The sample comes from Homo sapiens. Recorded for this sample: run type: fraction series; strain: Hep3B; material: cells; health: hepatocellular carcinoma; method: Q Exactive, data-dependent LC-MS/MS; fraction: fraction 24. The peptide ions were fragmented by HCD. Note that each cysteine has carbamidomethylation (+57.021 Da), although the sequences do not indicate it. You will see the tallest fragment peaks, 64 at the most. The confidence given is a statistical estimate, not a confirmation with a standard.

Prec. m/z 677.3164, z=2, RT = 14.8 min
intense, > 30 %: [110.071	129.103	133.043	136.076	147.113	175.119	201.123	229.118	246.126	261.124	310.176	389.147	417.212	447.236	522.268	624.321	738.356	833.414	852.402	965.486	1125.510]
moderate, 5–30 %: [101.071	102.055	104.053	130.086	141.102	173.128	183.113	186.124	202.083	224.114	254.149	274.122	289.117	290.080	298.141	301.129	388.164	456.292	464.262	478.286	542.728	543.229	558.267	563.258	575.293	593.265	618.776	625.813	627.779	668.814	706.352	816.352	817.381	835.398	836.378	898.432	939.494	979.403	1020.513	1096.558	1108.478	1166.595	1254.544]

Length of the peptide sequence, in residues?
A total of 10 residues.

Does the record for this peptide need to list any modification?
No, none.

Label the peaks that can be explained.
y_1 +K (147.113); y_2 +Y (310.176); y_3 +H (447.236); y_4 +Q (575.293); y_5 +Y (738.356); y_6 +N (852.402); y_7 +L (965.486); y_8 +C (1125.510); y_8 2+ (563.258); y_9 +E (1254.544); y_9 2+ (627.779); b_2 +VE (229.118); b_3 +C (389.147); y_1-H2O (129.103); y_1-NH3 (130.086); y_4-NH3 (558.267); y_8-NH3 (1108.478); y_9-H2O 2+ (618.776); a_2 (201.123); parent-NH3 2+ (668.814); internal CL-CO (246.126); internal CL (274.122); internal EC (290.080); internal HY (301.129); internal CLN (388.164); internal NYQH (543.229); immonium Q (101.071); immonium E (102.055); immonium H (110.071); immonium C(cam) (133.043); immonium Y (136.076)

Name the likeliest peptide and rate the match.
VECLNYQHYK
Estimated confidence: 99%

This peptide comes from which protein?
Heterogeneous nuclear ribonucleoprotein K (HNRNPK, P61978), residues 130 to 139.

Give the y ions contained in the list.
y1, y2, y3, y4, y5, y6, y7, y8 and y9.

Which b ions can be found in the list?
b2 and b3.